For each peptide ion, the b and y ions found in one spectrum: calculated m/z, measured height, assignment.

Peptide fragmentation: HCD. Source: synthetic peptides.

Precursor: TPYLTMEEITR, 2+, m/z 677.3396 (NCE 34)
175.119 (11) y1; 199.108 (20) b2; 276.167 (3) y2; 362.171 (27) b3; 389.251 (6) y3
475.255 (7) b4; 518.293 (13) y4; 576.303 (1) b5; 578.289 (1) y9 2+; 626.816 (8) y10 2+
647.336 (16) y5; 778.376 (32) y6; 836.386 (1) b7; 879.424 (100) y7; 965.428 (1) b8
992.508 (71) y8; 1155.571 (54) y9; 1252.624 (4) y10

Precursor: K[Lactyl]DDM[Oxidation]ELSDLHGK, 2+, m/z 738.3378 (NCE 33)
147.113 (8) y1; 316.150 (15) b2; 431.177 (6) b3; 454.189 (8) b7 2+; 707.255 (66) b5
820.339 (32) b6; 907.371 (100) b7; 1022.398 (77) b8; 1045.498 (6) y9

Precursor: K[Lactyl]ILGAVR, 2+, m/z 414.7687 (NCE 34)
175.119 (62) y1; 274.187 (1) y2; 314.207 (8) b2; 345.224 (10) y3; 402.246 (25) y4
427.292 (7) b3; 515.330 (100) y5; 628.414 (47) y6

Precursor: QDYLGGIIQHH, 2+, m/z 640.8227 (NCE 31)
156.077 (45) y1; 244.093 (44) b2; 293.136 (26) y2; 352.696 (2) y6 2+; 381.206 (10) y7 2+
407.156 (53) b3; 421.194 (14) y3; 437.748 (9) y8 2+; 519.280 (5) y9 2+; 520.240 (4) b4
534.278 (28) y4; 563.288 (5) b10 2+; 576.793 (1) y10 2+; 634.283 (2) b6; 647.362 (8) y5
704.384 (23) y6; 747.367 (2) b7; 761.405 (100) y7; 874.489 (28) y8; 988.510 (2) b9
1037.553 (15) y9; 1125.569 (2) b10; 1152.580 (4) y10

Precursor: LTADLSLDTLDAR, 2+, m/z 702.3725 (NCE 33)
175.119 (12) y1; 215.139 (48) b2; 246.156 (99) y2; 286.176 (1) b3; 361.183 (11) y3
401.203 (42) b4; 474.267 (6) y4; 502.275 (1) y9 2+; 514.287 (5) b5; 575.315 (46) y5
601.319 (3) b6; 690.342 (45) y6; 803.426 (40) y7; 890.458 (100) y8; 1003.542 (32) y9
1118.569 (29) y10; 1189.606 (43) y11; 1290.654 (8) y12

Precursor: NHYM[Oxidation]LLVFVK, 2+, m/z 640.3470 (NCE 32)
147.113 (76) y1; 246.181 (42) y2; 252.109 (100) b2; 393.250 (36) y3; 394.692 (9) b6 2+
415.172 (22) b3; 444.226 (7) b7 2+; 492.318 (16) y4; 562.208 (9) b4; 583.326 (27) y9 2+
605.402 (7) y5; 675.292 (20) b5; 718.486 (9) y6; 788.376 (31) b6; 865.522 (16) y7
887.444 (42) b7; 1028.585 (31) y8; 1034.513 (27) b8; 1133.581 (7) b9

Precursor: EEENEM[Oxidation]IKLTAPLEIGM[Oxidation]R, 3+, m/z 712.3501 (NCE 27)
175.119 (11) y1; 259.092 (10) b2; 379.176 (20) y3; 416.223 (100) y7 2+; 451.742 (13) y8 2+
492.260 (21) y4; 566.763 (4) b9 2+; 621.302 (37) y5; 622.855 (7) y11 2+; 652.806 (3) b11 2+
701.332 (2) b12 2+; 734.387 (20) y6; 752.915 (9) y13 2+; 778.256 (3) b6; 817.436 (7) y14 2+
831.439 (94) y7; 874.458 (12) y15 2+; 891.340 (3) b7; 902.476 (23) y8; 938.979 (25) y16 2+
1003.524 (14) y9; 1116.608 (4) y10; 1132.519 (2) b9; 1233.567 (4) b10; 1304.604 (8) b11

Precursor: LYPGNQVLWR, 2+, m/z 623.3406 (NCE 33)
175.119 (25) y1; 277.155 (6) b2; 361.198 (15) y2; 474.282 (26) y3; 485.267 (82) y8 2+
573.351 (20) y4; 701.409 (12) y5; 815.452 (22) y6; 872.474 (57) y7; 969.526 (100) y8